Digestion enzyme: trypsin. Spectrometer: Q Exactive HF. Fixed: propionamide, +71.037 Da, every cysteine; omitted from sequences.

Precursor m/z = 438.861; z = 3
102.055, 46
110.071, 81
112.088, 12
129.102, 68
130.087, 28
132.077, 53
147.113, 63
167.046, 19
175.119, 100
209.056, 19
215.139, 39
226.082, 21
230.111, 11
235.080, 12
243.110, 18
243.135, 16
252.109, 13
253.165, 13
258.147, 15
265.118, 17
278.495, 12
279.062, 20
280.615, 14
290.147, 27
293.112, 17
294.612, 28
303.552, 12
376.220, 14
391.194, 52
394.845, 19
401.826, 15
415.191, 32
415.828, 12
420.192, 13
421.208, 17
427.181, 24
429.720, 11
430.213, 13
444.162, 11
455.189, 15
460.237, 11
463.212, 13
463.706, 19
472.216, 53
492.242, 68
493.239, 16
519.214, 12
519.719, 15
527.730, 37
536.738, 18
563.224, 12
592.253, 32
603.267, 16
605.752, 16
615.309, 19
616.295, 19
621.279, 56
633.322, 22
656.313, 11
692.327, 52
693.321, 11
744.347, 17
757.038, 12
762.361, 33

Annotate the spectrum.
y1 +R 175.119
y2 +D 290.147
y3 +T 391.194
y4 +T 492.242
y5 +E 621.279
y6 +A 692.327
y7(2+) +H 415.191
y8(2+) +N 472.216
y9(2+) +E 536.738
b2 +NQ 243.110
y5-H2O 603.267
y8-H2O(2+) 463.212
y8-NH3(2+) 463.706
y9-H2O(2+) 527.730
y10-NH3(2+) 592.253
b2-NH3 226.082
internal-NH 252.109
Imm-E 102.055
Imm-H 110.071
Imm-R-NH3 112.088

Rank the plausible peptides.
NQENHAETTDR
ID confidence: 0.99
Competing matches: none

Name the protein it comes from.
Protein prune homolog 2 (PRUNE2, A0AAA9TXJ2), residues 2158 to 2168.

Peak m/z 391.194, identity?
m/z 391.194 is assigned as y3, that is, the last 3 residues (TDR), charge 1+.

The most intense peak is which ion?
m/z 175.119: y1, the last residue (R), charge 1+.

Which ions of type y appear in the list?
y1, y2, y3, y4, y5, y6, y7, y8 and y9.